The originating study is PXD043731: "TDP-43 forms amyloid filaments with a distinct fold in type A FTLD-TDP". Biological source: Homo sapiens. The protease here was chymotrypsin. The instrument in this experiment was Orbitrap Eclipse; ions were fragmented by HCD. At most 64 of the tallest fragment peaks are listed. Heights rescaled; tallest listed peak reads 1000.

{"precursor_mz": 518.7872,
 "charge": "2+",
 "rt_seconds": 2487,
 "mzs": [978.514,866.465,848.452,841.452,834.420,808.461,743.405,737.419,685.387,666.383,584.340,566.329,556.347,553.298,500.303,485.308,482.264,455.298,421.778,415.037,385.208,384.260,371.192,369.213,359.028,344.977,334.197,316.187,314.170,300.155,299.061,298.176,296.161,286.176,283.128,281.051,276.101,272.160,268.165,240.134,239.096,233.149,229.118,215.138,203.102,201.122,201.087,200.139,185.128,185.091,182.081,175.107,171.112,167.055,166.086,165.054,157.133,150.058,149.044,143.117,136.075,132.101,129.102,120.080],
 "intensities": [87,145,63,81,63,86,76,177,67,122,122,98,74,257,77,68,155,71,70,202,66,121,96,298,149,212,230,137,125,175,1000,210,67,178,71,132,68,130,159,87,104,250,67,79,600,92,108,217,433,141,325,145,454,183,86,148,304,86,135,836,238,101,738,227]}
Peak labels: {"136.075": "Y immonium", "143.117": "a2", "171.112": "b2", "182.081": "y1", "272.160": "a3", "283.128": "y2", "296.161": "int EAL-H2O", "300.155": "b3", "314.170": "int EAL", "369.213": "y7^2+", "371.192": "b4", "384.260": "int ALAK", "385.208": "int EALA", "482.264": "y4", "553.298": "y5", "666.383": "y6", "737.419": "y7", "848.452": "y8-H2O", "866.465": "y8"}
Assignment: AVEALAKATY, 0.99
Modified residues: none
Molecular formula: C47H77N11O15
Theoretical neutral mass: 1035.5601 Da
Mass error: -0.2 ppm
Explained intensity: 33%
Neutral mass: 1035.560 Da
Order not fixed by the main ion series: A1-V2, K7-A8